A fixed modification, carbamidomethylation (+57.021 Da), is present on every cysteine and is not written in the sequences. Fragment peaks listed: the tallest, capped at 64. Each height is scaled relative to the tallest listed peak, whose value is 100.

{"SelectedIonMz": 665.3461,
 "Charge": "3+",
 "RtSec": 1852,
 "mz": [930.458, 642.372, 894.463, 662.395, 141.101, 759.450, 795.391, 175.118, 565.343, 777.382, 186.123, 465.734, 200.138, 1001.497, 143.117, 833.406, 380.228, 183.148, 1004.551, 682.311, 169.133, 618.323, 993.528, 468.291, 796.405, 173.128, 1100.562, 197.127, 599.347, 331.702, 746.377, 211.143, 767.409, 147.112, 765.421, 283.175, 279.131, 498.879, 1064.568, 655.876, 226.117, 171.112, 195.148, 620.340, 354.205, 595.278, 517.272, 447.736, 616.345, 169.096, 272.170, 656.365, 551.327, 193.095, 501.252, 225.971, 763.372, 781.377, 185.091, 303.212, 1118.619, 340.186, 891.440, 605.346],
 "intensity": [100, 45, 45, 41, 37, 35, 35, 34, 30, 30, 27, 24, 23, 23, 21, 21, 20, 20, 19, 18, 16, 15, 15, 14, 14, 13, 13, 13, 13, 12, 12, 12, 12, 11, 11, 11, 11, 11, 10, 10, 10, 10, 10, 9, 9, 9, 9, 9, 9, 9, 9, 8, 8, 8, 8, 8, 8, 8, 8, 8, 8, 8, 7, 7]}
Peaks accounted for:
- 141.101: int AP-28
- 143.117: a(2)
- 169.096: int AP
- 171.112: b(2)
- 175.118: y(1)
- 185.091: int PS
- 447.736: b(9)^2
- 465.734: y(8)^2
- 501.252: y(9)^2
- 517.272: y(4)
- 595.278: b(6)
- 618.323: y(5)
- 682.311: b(7)
- 746.377: y(6)
- 777.382: b(8)-18
- 795.391: b(8)
- 833.406: y(7)
- 894.463: b(9)
- 930.458: y(8)
- 993.528: b(10)
- 1001.497: y(9)
- 1064.568: b(11)
- 1100.562: y(10)
Interpretation: GIHTGESIVVAPSQTLNDR
Posterior probability: 99%
PTMs: none
Calculated monoisotopic mass: 1993.0229 Da
Share of listed intensity explained: 47%
Bond coverage: 12 of 18
Organism: Homo sapiens
Neutral mass: 1993.016 Da
Residues whose order the peaks leave open: G1-I2, H3-E6, L16-D18

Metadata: The material is from Homo sapiens. enzyme=trypsin. Mass spectrometer Q Exactive, fragmentation HCD.